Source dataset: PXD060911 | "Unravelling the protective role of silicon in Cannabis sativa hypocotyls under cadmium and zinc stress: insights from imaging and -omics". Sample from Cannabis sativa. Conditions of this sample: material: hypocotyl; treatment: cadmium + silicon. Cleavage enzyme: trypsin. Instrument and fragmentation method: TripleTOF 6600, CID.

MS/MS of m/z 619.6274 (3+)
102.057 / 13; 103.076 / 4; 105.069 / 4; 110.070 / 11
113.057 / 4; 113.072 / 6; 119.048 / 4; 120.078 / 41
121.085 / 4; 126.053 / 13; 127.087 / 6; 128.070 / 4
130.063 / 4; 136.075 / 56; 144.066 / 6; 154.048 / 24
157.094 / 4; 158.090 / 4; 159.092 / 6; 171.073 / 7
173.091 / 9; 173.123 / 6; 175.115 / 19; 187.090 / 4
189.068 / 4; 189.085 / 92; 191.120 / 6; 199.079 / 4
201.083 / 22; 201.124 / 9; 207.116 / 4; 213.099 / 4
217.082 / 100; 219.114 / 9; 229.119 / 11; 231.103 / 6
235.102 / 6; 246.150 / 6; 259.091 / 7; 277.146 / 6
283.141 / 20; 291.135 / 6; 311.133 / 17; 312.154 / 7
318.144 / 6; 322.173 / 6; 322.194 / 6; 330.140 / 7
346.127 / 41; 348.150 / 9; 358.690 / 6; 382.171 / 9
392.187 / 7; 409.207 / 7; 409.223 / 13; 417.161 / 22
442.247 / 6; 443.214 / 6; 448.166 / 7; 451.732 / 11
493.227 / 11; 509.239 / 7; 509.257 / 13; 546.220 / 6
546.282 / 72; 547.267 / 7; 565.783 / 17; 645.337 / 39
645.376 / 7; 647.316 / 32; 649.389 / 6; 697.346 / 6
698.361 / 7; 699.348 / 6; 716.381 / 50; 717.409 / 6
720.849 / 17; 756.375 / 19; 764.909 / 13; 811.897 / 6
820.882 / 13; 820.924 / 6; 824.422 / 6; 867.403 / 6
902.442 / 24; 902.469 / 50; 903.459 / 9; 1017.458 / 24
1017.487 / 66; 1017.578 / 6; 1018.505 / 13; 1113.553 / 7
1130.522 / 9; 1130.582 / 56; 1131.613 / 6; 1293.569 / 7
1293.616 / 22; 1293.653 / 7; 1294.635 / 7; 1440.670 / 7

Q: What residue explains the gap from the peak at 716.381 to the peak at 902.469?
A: The distance between the peaks is 186.088, which fits the residue mass of tryptophan (W), 186.079.

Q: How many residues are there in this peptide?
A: The peptide has 15 residues.

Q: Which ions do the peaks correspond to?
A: 409.223 (y(3)) | 546.282 (y(4)) | 645.337 (y(5)) | 716.381 (y(6)) | 358.690 (y(6)^2+) | 902.469 (y(7)) | 451.732 (y(7)^2+) | 1017.487 (y(8)) | 509.257 (y(8)^2+) | 1130.582 (y(9)) | 565.783 (y(9)^2+) | 1293.653 (y(10)) | 647.316 (y(10)^2+) | 720.849 (y(11)^2+) | 756.375 (y(12)^2+) | 820.882 (y(13)^2+) | 217.082 (b(2)) | 346.127 (b(3)) | 417.161 (b(4)) | 158.090 (y(1)-NH3) | 392.187 (y(3)-NH3) | 698.361 (y(6)-H2O) | 699.348 (y(6)-NH3) | 443.214 (y(7)-NH3^2+) | 1113.553 (y(9)-NH3) | 811.897 (y(13)-H2O^2+) | 546.220 (b(5)-H2O) | 1293.569 (b(11)-H2O) | 189.085 (a(2)) | 191.120 (int AF-CO) | 201.124 (int LD-CO) | 219.114 (int AF) | 229.119 (int LD) | 259.091 (int EE) | 110.070 (Imm-H) | 136.075 (Imm-Y) | 159.092 (Imm-W)

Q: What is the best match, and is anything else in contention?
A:
#1 SEEAFYLDWAVHSFR (99%)